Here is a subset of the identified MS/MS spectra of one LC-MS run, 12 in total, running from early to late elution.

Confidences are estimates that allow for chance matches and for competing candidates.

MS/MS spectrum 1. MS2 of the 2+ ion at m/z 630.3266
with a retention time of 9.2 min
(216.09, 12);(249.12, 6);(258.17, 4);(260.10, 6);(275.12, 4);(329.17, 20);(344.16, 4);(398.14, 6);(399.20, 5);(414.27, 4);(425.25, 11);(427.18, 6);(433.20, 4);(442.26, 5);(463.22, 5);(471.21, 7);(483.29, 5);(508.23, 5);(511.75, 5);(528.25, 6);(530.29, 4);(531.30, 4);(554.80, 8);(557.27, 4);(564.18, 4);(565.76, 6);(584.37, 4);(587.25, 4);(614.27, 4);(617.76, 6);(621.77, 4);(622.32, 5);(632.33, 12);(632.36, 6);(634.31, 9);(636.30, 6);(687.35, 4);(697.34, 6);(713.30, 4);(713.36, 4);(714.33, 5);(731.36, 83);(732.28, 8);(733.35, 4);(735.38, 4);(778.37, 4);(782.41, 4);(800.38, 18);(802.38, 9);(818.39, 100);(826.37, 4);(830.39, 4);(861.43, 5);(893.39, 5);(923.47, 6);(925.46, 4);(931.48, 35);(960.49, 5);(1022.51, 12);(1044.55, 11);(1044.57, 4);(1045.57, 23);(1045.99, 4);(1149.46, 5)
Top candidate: SQLLSPGQTSNK
Confidence: good
Elemental formula: C52H90N16O20; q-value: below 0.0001; Residues whose order the peaks leave open: S1-Q2, G7-K12
Peaks accounted for:
216.09,b2
329.17,b3
414.27,a4
425.25,b4-NH3
442.26,b4
634.31,y6
713.36,y7-H2O
714.33,y7-NH3
731.36,y7
800.38,y8-H2O
818.39,y8
931.48,y9
1044.57,y10

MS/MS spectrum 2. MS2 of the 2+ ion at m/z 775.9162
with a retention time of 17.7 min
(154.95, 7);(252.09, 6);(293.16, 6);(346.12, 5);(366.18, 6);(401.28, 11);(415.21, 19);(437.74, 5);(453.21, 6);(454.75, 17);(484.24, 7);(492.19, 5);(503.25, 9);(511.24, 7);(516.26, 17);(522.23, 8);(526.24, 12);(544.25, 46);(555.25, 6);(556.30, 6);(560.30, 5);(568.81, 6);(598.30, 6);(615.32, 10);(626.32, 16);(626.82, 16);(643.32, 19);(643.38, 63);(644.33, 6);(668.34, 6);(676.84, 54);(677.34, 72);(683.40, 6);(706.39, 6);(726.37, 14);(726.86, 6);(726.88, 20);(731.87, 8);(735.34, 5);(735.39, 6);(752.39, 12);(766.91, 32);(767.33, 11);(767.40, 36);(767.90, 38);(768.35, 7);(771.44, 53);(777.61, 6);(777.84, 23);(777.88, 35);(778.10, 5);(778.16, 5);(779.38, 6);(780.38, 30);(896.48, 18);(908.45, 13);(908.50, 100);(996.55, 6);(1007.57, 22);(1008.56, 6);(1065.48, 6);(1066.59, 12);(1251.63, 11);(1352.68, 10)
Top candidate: VVTDEVHQNQILR
Confidence: good
Elemental formula: C66H111N21O22; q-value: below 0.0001; Residues whose order the peaks leave open: N9-Q10, I11-R13
Peaks accounted for:
346.12,TDE internal
366.18,EVH internal
401.28,y3
415.21,b4
454.75,y7++
484.24,QNQI internal
516.26,a5
526.24,b5-H2O
544.25,b5
560.30,y9-NH3++
568.81,y9++
626.32,y10++
626.82,y10++ M+1
643.32,b6
643.38,y5
668.34,y11-NH3++
676.84,y11++
677.34,y11++ M+1
726.37,y12++
726.88,y12++ M+1
752.39,a7
766.91,precursor-H2O++
767.40,precursor-NH3++
771.44,y6
780.38,b7
908.45,b8
908.50,y7
1007.57,y8
1251.63,y10
1352.68,y11

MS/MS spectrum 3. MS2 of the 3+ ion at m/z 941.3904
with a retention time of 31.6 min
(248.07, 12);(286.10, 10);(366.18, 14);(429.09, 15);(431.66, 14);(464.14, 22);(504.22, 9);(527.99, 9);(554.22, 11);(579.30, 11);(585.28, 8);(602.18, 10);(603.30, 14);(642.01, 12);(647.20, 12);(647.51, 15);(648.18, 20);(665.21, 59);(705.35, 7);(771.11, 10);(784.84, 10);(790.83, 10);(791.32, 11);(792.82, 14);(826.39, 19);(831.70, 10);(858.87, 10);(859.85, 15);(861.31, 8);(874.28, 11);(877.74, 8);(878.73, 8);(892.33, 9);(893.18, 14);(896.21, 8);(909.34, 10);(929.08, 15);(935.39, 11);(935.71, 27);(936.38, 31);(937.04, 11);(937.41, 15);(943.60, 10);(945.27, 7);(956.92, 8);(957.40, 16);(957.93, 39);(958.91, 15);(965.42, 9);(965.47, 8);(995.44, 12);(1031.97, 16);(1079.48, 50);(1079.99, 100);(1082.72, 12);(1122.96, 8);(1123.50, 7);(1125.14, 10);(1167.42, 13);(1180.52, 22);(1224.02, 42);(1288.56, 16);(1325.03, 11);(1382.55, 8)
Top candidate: SC[Carbamidomethyl]ESNSPFPVHPGTAEC[Carbamidomethyl]C[Carbamidomethyl]TTEGLER
Confidence: good
Elemental formula: C114H176N34O44S3; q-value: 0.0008; Residues whose order the peaks leave open: S1-C2, E3-S4, N5-S6, P7-F8, P9-H11, P12-A15, E16-C17, C18-T20, E21-R25
Peaks accounted for:
248.07,b2
464.14,b4
554.22,y9-H2O++
603.30,y5
647.20,b6-H2O
648.18,b6-NH3
665.21,b6
784.84,b15++
790.83,y14++
892.33,b8-NH3
909.34,b8
935.39,precursor-H2O+++
935.71,precursor-NH3+++
957.40,y17++
965.42,y8
1079.48,y19++
1079.99,y19++ M+1

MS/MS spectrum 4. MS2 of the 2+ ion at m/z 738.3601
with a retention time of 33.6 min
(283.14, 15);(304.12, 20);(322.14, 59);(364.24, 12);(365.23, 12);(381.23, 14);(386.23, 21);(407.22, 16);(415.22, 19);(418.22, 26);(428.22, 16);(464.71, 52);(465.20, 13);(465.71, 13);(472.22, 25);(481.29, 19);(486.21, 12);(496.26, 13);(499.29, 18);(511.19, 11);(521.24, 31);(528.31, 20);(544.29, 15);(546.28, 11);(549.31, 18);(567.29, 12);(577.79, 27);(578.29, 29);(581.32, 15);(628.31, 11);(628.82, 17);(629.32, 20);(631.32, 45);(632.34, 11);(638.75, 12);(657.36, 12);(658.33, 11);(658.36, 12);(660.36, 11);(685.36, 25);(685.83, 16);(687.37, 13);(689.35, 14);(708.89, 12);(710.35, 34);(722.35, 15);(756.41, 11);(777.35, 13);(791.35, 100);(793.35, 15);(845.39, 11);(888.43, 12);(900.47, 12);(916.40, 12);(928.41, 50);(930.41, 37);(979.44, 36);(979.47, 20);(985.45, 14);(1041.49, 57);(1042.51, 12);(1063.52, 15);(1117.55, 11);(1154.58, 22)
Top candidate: GYTLLHC[Carbamidomethyl]AAAWGR
Confidence: firm
Elemental formula: C66H98N20O17S; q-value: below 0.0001; Residues whose order the peaks leave open: G1-Y2, W11-R13
Peaks accounted for:
304.12,b3-H2O
322.14,b3
418.22,y3
464.71,y8++
472.22,y4-NH3
521.24,y9++
577.79,y10++
578.29,y10++ M+1
628.31,y11++
631.32,y6
685.36,b6
791.35,y7
845.39,b7
928.41,y8
1041.49,y9
1154.58,y10

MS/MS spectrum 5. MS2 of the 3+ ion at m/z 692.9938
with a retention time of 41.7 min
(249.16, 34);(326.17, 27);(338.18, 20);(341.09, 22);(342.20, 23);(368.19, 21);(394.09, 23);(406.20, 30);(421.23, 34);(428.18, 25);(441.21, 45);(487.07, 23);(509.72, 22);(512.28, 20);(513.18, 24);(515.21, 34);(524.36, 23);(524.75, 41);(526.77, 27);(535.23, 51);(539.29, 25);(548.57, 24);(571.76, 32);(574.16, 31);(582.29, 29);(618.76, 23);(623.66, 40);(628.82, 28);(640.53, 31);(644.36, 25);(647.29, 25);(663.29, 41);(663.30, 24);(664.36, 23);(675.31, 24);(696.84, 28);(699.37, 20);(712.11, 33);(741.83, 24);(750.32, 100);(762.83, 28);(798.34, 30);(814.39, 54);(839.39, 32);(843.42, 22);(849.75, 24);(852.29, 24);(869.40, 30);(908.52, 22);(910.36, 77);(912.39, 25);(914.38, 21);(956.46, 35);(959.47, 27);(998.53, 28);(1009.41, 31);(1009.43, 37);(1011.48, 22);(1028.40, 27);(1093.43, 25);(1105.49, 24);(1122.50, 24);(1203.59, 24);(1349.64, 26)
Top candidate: DILSNGQQVLVC[Carbamidomethyl]SQEGSSR
Confidence: good
Elemental formula: C83H141N27O33S; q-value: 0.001; Residues whose order the peaks leave open: D1-L3, S4-Q7, Q8-V9, C12-S13, Q14-E15, G16-R19
Peaks accounted for:
342.20,b3
406.20,y4
582.29,b6-H2O
663.30,y6
910.36,y8
1009.43,y9
1105.49,y10-NH3
1122.50,y10
1349.64,y12

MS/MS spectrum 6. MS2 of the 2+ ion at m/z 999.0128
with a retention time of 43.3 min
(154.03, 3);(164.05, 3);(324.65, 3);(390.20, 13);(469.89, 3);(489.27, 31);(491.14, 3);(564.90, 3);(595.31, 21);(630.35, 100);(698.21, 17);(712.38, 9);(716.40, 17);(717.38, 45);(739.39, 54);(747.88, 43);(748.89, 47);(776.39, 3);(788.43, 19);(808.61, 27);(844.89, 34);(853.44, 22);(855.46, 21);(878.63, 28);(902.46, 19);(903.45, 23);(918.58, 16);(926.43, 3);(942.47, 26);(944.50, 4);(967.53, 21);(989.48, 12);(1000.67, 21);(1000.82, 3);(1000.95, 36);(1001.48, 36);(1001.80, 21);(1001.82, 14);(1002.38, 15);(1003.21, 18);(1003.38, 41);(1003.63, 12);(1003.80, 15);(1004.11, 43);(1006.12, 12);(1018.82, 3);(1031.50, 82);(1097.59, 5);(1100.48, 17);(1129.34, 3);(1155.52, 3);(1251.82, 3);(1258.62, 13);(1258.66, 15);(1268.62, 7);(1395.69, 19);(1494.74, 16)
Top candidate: LLFEVHNIENASPATVSR
Confidence: firm
Elemental formula: C88H141N25O28; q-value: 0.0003; Residues whose order the peaks leave open: L2-E4, P13-R18
Peaks accounted for:
390.20,LFE internal
489.27,LFEV internal
630.35,y6
717.38,y7
739.39,b6
747.88,y14++
788.43,y8
853.44,b7
902.46,y9
903.45,b17-NH3++
942.47,y17++
1031.50,y10
1258.62,y12
1395.69,y13
1494.74,y14

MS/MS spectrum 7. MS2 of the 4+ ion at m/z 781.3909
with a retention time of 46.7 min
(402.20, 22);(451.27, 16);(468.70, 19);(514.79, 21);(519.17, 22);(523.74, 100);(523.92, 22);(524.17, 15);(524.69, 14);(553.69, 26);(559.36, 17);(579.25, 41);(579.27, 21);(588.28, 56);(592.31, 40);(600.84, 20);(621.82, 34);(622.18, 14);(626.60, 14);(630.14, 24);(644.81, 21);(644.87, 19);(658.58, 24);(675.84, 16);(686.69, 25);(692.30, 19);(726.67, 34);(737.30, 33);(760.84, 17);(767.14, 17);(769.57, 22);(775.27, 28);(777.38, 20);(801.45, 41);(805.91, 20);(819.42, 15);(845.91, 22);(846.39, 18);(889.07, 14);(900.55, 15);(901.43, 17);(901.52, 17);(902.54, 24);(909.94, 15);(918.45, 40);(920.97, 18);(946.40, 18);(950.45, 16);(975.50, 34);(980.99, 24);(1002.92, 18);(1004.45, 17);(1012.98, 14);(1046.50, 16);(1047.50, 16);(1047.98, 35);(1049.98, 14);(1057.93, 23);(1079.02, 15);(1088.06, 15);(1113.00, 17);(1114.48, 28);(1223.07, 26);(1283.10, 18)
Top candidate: QLHNVPENNQIPQHC[Carbamidomethyl]DVAQVQNWLLK
Confidence: good
Elemental formula: C136H212N42O41S; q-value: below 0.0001; Residues whose order the peaks leave open: Q1-V5, P6-N9, Q10-I11, P12-Q13, H14-A18, Q21-N22, W23-K26
Peaks accounted for:
514.79,y8++
523.74,b9++
559.36,y4
579.27,b10-NH3++
592.31,b5
737.30,PQHC[Carbamidomethyl]DV internal
801.45,y6
805.91,y13++
900.55,y7
909.94,y15-NH3++
918.45,y15++
1046.50,b9
1047.50,b9 M+1
1047.98,b18++

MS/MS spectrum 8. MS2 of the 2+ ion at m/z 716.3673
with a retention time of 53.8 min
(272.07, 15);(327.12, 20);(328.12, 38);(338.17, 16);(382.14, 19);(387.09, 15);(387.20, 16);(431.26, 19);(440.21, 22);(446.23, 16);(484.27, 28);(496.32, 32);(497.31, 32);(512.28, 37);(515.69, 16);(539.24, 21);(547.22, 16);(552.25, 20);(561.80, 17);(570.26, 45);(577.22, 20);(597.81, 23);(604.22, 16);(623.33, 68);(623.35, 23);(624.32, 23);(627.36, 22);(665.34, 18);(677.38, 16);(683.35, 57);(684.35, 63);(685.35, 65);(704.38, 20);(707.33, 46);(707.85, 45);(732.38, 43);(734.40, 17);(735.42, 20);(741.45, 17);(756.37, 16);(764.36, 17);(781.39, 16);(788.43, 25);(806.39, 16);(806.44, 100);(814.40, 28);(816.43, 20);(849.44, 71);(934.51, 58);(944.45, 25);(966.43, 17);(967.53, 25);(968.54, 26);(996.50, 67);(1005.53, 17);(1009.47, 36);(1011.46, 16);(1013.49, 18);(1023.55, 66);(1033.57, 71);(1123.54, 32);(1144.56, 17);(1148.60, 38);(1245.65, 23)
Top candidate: WPDVQYQILGGR
Confidence: good
Elemental formula: C66H98N18O18; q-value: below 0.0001; Residues whose order the peaks leave open: Y6-R12
Peaks accounted for:
440.21,PDVQ internal
623.33,y11++
707.85,precursor-NH3++
806.44,y7
934.51,y8
1033.57,y9
1148.60,y10
1245.65,y11
Probable second peptide in the scan: HTVTMIPGDGIGPELMLHVK [z=3] - y4 496.32, b5 570.26, y5 627.36, b6 683.35, b10 1009.47, y9 1023.55

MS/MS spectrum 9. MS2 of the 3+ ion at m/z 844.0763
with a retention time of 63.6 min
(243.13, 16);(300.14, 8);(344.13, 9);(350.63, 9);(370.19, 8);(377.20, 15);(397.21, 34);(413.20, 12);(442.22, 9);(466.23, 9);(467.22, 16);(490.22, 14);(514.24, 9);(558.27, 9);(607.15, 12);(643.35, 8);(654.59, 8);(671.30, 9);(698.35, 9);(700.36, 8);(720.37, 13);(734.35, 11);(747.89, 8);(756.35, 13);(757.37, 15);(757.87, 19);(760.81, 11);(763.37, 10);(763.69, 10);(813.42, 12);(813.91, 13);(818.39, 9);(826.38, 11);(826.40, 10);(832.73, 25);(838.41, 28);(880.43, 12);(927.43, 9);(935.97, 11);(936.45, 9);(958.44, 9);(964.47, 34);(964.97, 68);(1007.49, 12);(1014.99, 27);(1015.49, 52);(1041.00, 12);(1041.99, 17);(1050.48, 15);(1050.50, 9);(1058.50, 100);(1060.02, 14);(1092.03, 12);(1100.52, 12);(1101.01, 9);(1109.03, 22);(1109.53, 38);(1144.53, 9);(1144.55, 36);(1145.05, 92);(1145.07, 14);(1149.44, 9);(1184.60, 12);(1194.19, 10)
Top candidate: ELATSTGNMLDNVDLVHTLEETK
Confidence: good
Elemental formula: C106H176N28O41S; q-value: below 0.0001; Residues whose order the peaks leave open: E1-L2, N8-M9, L10-V13, D14-H17, T18-E20, E21-K23
Peaks accounted for:
243.13,b2
377.20,y3
397.21,b4-H2O
442.22,LDNV internal
720.37,y6
747.89,y13-H2O++
756.35,b8-H2O
763.37,y21+++
813.42,y14++
838.41,precursor-NH3+++
927.43,y16-NH3++
935.97,y16++
964.47,y17++
964.97,y17++ M+1
1014.99,y18++
1015.49,y18++ M+1
1058.50,y19++
1100.52,y20-NH3++
1109.03,y20++
1109.53,y20++ M+1
1144.55,y21++
1145.05,y21++ M+1
1184.60,y10

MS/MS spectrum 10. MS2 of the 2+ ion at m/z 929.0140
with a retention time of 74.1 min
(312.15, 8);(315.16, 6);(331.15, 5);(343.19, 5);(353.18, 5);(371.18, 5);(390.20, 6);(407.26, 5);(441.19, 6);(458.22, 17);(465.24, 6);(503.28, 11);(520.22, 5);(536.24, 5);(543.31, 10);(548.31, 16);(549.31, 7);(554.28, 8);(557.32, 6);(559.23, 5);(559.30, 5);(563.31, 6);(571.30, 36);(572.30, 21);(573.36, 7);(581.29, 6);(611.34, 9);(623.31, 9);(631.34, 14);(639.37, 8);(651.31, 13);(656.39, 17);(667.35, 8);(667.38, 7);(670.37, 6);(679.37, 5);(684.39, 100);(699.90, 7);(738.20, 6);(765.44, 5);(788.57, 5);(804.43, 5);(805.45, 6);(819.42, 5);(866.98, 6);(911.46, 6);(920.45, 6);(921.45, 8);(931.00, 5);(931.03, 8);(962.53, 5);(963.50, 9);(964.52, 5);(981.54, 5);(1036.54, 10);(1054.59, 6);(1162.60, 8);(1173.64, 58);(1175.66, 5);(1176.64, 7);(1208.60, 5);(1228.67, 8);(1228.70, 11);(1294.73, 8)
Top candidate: LSEIQIPISAELPAFTK
Confidence: good
Elemental formula: C86H141N19O26; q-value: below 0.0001; Residues whose order the peaks leave open: L1-Q5, P7-I8, E11-L12, P13-K17
Peaks accounted for:
312.15,b3-H2O
458.22,SEIQ internal
543.31,a5
554.28,b5-NH3
563.31,y5
571.30,b5
611.34,PISAEL internal
656.39,a6
667.38,b6-NH3
684.39,b6
805.45,y7
963.50,y9
964.52,b9-NH3
981.54,b9
1173.64,y11
1294.73,b12

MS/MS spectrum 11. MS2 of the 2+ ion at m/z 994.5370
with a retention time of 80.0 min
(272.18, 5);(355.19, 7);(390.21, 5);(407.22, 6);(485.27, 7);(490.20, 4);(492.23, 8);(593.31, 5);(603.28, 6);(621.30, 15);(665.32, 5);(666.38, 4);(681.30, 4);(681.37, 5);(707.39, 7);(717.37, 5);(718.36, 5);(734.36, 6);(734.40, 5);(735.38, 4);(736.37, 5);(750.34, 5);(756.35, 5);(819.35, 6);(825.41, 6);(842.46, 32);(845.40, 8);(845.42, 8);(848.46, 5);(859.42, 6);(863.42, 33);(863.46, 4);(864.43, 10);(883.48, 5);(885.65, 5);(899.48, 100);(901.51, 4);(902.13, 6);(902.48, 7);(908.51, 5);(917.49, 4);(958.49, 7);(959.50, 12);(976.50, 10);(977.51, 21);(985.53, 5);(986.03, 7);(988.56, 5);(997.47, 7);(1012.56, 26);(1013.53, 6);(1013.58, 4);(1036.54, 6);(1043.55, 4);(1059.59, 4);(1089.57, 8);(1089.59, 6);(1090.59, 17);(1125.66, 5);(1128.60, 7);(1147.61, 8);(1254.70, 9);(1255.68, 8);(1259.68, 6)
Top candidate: AISYWLELLGPNNSLVAK
Confidence: good
Elemental formula: C93H146N22O26; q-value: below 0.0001; Residues whose order the peaks leave open: A1-I2, S3-W5, P11-K18
Peaks accounted for:
593.31,a5
603.28,b5-H2O
621.30,b5
734.40,b6
842.46,y8
845.42,b7-H2O
863.42,b7
899.48,y9
902.48,y16++
958.49,b8-H2O
976.50,b8
985.53,precursor-H2O++
986.03,precursor-NH3++
1012.56,y10
1089.59,b9
1125.66,y11
1128.60,b10-H2O
1254.70,y12

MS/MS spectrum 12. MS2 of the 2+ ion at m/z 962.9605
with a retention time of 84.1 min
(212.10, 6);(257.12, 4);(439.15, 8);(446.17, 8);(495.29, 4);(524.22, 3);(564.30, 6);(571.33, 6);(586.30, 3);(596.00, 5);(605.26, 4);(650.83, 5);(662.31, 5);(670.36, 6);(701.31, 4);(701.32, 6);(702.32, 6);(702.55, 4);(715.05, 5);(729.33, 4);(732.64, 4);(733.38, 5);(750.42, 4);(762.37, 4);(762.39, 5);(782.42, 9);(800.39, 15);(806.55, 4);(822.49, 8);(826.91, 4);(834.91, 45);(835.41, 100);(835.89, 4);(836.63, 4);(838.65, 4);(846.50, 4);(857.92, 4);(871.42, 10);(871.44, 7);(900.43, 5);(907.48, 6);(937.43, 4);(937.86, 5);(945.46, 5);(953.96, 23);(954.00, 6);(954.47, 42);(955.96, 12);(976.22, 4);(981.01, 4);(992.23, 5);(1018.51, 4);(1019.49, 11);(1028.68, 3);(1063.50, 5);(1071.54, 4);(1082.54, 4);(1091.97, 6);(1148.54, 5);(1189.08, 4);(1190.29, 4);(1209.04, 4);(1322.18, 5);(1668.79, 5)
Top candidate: QQPPDLVEFAVDYFTR
Confidence: good
Elemental formula: C89H129N21O27; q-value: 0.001; Residues whose order the peaks leave open: P3-E8, Y13-R16
Peaks accounted for:
586.30,y4
662.31,b6-NH3
701.32,y5
800.39,y6
834.91,y14++
871.44,y7
953.96,precursor-H2O++
954.47,precursor-NH3++
1018.51,y8

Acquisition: Conditions of this sample: organism: Macaca fascicularis; material: sperm. Enzymatic digestion was performed using trypsin. The experiment used timsTOF Pro as its mass spectrometer.